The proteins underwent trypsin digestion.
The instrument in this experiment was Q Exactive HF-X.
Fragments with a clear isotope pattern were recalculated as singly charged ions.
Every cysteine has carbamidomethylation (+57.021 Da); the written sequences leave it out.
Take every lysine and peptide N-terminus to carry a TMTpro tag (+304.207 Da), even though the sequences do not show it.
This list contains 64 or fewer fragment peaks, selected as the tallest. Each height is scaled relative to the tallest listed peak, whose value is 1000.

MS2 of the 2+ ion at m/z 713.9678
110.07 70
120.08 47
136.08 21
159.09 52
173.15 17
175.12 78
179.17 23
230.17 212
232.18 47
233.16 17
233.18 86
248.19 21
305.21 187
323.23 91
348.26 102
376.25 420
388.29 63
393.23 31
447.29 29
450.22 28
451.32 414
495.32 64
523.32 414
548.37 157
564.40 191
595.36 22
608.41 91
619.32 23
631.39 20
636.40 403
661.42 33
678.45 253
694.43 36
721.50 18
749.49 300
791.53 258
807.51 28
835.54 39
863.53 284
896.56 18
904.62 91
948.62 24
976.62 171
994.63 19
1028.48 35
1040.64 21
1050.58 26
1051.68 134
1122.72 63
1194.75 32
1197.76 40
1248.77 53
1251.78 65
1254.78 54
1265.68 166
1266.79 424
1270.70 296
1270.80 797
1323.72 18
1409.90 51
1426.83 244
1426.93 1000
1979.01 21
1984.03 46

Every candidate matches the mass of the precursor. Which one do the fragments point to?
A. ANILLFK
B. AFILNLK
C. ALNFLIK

Final answer: B, AFILNLK. Matched b and y ions by option: 4 for A, 12 for B and 6 for C.

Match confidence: 99%
Ion assignments: 1426.93: prec, 376.25: b1, 451.32: y1, 523.32: b2, 636.40: b3, 749.49: b4, 863.53: b5, 791.53: y4, 678.45: y3, 564.40: y2, 305.21: intact tag, 976.62: b6, 1051.68: y6, 348.26: a1, 904.62: y5, 608.41: a3, 495.32: a2, 120.08: F immonium, 835.54: a5, 661.42: y3-NH3, 948.62: a6, 721.50: a4